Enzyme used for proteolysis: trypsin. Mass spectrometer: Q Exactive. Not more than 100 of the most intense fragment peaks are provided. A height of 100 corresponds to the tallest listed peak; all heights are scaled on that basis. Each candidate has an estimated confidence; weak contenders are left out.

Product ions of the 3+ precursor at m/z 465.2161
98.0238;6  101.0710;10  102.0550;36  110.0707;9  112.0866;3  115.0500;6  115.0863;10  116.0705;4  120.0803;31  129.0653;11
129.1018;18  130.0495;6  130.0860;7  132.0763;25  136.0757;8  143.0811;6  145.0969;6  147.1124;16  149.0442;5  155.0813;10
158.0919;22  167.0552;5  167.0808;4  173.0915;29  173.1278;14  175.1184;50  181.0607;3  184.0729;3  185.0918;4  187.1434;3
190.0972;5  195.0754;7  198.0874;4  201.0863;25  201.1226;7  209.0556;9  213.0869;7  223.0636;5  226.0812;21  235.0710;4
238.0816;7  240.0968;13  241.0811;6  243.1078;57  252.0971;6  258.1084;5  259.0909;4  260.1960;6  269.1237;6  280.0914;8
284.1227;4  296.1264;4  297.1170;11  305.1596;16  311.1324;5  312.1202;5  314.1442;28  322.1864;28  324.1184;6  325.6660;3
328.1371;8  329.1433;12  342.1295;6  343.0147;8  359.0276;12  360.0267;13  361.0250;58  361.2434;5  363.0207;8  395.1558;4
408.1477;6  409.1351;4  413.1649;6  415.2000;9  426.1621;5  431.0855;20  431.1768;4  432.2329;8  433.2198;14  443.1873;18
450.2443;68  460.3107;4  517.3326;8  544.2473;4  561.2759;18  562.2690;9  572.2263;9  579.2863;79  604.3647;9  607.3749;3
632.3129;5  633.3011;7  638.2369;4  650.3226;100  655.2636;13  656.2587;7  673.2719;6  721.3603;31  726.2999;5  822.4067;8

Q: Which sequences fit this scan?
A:
#1 NQAEETAAEQFR [0.99]

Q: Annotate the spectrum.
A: 650.3226 -> y5; 579.2863 -> y4; 450.2443 -> y3; 243.1078 -> b2; 175.1184 -> y1; 102.0550 -> E immonium; 120.0803 -> F immonium; 721.3603 -> y6; 173.0915 -> TA internal; 322.1864 -> y2; 314.1442 -> b3; 201.0863 -> AE internal; 158.0919 -> y1-NH3; 226.0812 -> b2-NH3; 443.1873 -> b4; 561.2759 -> y4-H2O; 305.1596 -> y2-NH3; 433.2198 -> y3-NH3; 655.2636 -> b6-H2O; 240.0968 -> EQ-H2O internal; 329.1433 -> QAE internal; 297.1170 -> b3-NH3; 101.0710 -> Q immonium; 115.0863 -> AA-CO internal; 155.0813 -> TA-H2O internal; 572.2263 -> b5; 432.2329 -> y3-H2O; 822.4067 -> y7; 633.3011 -> y5-NH3; 145.0969 -> TA-CO internal; 143.0811 -> AA internal; 673.2719 -> b6; 241.0811 -> EE-H2O internal; 632.3129 -> y5-H2O; 258.1084 -> EQ internal; 426.1621 -> b4-NH3; 726.2999 -> b7-H2O; 311.1324 -> QAE-H2O internal; 259.0909 -> EE internal; 431.1768 -> AEET internal; 112.0866 -> R-NH3 immonium; 325.6660 -> y5^2

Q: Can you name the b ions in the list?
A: b2, b3, b4, b5 and b6.

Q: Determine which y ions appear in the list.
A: y1, y2, y3, y4, y5, y6 and y7.

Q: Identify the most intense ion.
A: m/z 650.3226 is due to y5, that is, the last 5 residues (AEQFR), charge 1+.